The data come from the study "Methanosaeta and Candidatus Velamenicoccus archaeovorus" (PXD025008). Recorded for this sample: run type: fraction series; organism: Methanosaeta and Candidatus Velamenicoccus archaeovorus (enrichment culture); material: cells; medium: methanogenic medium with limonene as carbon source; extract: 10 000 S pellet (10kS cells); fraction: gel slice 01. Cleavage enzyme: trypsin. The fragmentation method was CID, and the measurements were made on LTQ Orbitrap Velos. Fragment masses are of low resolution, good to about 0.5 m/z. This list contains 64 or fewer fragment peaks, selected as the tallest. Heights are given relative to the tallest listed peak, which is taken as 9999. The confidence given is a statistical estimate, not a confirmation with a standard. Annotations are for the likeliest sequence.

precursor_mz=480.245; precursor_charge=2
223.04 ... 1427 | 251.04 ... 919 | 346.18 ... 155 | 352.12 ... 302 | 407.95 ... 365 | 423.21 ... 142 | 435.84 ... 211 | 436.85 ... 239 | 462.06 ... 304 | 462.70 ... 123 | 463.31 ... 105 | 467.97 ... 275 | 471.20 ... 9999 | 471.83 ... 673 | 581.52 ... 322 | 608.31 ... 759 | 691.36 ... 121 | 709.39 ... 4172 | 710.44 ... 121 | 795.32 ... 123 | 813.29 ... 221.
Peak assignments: 423.21 = y3 +YLK; 608.31 = y5 +GQ; 709.39 = y6 +T; 436.85 = y7++ +Y; 251.04 = b2 +SY; 352.12 = b3 +T; 813.29 = b7; 691.36 = y6-H2O; 795.32 = b7-H2O; 223.04 = a2; 471.20 = parent-H2O++; 710.44 = y6 isotope
Match: SYTGQYLK
Confidence in the match: high
Runners-up: none close
Cleavages seen: 5 of 7; Observed mass: 958.475 Da